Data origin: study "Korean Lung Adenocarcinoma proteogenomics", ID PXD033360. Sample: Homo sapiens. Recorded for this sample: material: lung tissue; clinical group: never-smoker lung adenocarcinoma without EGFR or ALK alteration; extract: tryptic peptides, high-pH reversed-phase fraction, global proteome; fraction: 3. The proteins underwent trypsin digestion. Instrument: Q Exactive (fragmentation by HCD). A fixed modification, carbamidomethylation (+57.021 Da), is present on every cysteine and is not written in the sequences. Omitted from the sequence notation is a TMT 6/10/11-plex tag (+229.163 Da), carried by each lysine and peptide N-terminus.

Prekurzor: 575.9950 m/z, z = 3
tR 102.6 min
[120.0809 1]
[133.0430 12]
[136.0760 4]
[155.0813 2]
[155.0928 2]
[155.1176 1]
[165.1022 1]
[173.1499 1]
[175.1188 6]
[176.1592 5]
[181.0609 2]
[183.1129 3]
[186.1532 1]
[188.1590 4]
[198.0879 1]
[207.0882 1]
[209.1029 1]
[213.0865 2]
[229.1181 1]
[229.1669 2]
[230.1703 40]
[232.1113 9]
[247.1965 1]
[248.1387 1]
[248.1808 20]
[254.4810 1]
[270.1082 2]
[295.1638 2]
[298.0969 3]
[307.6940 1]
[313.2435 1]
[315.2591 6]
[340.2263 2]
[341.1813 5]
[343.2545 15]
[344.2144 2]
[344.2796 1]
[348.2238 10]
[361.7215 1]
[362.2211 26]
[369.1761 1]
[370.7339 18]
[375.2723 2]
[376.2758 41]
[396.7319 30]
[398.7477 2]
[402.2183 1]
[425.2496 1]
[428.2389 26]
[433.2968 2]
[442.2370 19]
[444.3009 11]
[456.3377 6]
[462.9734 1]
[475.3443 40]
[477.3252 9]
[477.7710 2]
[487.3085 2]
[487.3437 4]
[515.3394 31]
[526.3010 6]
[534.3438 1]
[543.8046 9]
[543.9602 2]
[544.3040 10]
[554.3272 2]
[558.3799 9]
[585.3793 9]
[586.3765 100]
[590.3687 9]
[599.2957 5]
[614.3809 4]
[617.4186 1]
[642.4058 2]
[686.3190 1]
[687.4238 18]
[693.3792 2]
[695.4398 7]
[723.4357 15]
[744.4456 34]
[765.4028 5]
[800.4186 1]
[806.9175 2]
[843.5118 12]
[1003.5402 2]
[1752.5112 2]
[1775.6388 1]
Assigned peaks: 376.28 (y1 +K), 475.34 (y2 +V), 590.37 (y3 +D), 687.42 (y4 +P), 344.21 (y4²⁺), 744.45 (y5 +G), 843.51 (y6 +V), 1003.54 (y7 +C), 343.25 (b1 +L), 444.30 (b2 +T), 515.34 (b3 +A), 586.38 (b4 +A), 723.44 (b5 +H), 362.22 (b5²⁺), 442.24 (b6²⁺ +C), 315.26 (a1), 487.34 (a3), 558.38 (a4), 695.44 (a5), 155.08 (int GP), 209.10 (int AH), 213.09 (int PD), 270.11 (int GPD), 298.10 (int HC), 369.18 (int VGPD), 133.04 (Imm-C(cam)), 230.17 (tag ion)
Top hit: LTAAHCVGPDVK [99%]
PTMs: only the fixed ones; Formula: C70[13C]8H130N18[15N]2O21S; Calculated monoisotopic mass: 1724.9649 Da; Precursor mass error: -1.0 ppm; Intensity explained: 64%; Bond coverage: 11 of 11; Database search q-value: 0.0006; Peptide ends: one end was not made by the enzyme; Residues whose order the peaks leave open: none